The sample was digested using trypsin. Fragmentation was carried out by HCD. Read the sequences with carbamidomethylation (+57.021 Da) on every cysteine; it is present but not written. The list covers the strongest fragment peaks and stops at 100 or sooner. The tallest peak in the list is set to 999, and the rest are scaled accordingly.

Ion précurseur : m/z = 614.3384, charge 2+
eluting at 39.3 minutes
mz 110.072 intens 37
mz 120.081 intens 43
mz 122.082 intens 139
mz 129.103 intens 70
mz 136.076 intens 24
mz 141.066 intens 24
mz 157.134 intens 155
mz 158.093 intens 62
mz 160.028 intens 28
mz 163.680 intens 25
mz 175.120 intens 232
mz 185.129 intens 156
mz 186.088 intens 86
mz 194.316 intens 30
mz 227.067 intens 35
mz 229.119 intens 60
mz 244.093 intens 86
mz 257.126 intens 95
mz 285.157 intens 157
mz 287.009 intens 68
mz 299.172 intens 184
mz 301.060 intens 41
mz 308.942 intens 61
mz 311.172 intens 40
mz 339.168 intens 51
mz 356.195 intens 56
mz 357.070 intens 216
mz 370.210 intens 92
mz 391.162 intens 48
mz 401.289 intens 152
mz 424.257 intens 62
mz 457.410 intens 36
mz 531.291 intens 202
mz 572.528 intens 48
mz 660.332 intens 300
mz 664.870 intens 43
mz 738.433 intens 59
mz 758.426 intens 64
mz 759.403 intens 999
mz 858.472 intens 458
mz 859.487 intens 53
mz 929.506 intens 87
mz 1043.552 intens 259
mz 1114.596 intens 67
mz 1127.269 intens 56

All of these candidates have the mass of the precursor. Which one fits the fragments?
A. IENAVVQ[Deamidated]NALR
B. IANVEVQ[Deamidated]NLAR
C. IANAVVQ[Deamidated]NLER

C, i.e. IANAVVQ[Deamidated]NLER. b and y ion matches: 2 for A, 6 for B and 11 for C.

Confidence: 0.98
Peak assignments:
mz,ion
157.134,a2
158.093,y1-NH3
175.120,y1
185.129,b2
186.088,int. AN
229.119,int. VQ[Deamidated]
244.093,int. Q[Deamidated]N
257.126,int. ANA
285.157,int. NAV
299.172,b3
356.195,int. ANAV
370.210,b4
531.291,y4
660.332,y5
759.403,y6
858.472,y7
929.506,y8
1043.552,y9
1114.596,y10